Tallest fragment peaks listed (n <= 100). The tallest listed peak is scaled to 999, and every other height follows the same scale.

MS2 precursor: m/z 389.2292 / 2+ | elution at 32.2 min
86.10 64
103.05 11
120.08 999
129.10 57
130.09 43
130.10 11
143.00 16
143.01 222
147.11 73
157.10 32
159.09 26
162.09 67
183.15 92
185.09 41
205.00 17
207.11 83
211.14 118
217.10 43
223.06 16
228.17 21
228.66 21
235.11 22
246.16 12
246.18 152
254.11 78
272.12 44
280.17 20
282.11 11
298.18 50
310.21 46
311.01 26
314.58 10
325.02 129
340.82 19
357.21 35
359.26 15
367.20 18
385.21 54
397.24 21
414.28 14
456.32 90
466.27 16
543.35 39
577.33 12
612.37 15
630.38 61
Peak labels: {"86.10": "Imm-L/I", "120.08": "Imm-F", "129.10": "y1-18", "130.09": "y1-17", "147.11": "y1", "157.10": "int SP-28", "183.15": "int PI-28", "185.09": "int SP", "207.11": "a2", "211.14": "int PI", "217.10": "b2-18", "228.17": "y2-18", "228.66": "y4^2+", "235.11": "b2", "246.18": "y2", "254.11": "int SSP-18", "272.12": "int SSP", "280.17": "int SPI-18", "298.18": "int SPI", "310.21": "int PIV", "359.26": "y3", "385.21": "int SSPI", "397.24": "int SPIV", "456.32": "y4", "543.35": "y5", "612.37": "y6-18", "630.38": "y6"}
Peptide call: FSSPIVK [99%]
Modifications: none
Chemical formula: C37H60N8O10
Monoisotopic mass: 776.4432 Da
Explained intensity: 78%
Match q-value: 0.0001
From protein: Nuclear pore complex protein Nup153 (NUP153, P49790)
Residues: 527-533
Measured neutral mass: 776.444 Da
Residues the ladder does not order: none

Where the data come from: organism=Homo sapiens. The sample: strain: OSU-CLL; material: cells; treatment: alkyne-tagged analog 19; time: 2 h; extract: click-chemistry biotin azide streptavidin pull-down, tryptic digest. Proteolysis: trypsin. The fragmentation method was HCD, and the measurements were made on Orbitrap Fusion Lumos.